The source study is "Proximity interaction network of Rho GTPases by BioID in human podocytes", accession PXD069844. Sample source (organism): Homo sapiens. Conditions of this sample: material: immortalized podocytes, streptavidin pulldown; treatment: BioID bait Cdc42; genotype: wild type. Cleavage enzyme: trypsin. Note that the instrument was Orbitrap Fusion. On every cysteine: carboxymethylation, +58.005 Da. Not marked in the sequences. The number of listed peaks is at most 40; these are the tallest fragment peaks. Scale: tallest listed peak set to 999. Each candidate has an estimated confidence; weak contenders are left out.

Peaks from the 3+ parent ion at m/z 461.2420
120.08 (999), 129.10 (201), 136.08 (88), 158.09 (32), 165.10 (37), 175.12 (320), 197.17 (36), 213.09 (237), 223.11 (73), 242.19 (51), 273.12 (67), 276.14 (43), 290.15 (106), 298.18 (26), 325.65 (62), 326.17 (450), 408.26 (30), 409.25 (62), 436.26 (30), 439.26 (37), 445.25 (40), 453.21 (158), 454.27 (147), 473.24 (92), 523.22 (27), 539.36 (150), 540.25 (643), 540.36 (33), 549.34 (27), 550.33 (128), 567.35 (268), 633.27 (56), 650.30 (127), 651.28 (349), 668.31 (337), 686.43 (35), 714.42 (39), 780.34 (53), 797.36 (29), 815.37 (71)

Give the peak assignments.
y1 +R (175.12), y2 +D (290.15), y3 +Y (453.21), y4 +S (540.25), y5 +Q (668.31), y6 +F (815.37), b2 +KL (242.19), b4 +PD (454.27), b5 +I (567.35), b6 +F (714.42), y1-NH3 (158.09), y2-NH3 (273.12), y4-NH3 (523.22), y5-H2O (650.30), y5-NH3 (651.28), y5-H2O^2+ (325.65), y6-H2O (797.36), b4-H2O (436.26), b5-H2O (549.34), b5-NH3 (550.33), a5 (539.36), a6 (686.43), int PD (213.09), int FQ (276.14), int LPD (326.17), int LPDI (439.26), int PDIF (473.24), F immonium (120.08), Y immonium (136.08)

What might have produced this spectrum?
KLPDIFQSYDR [99%]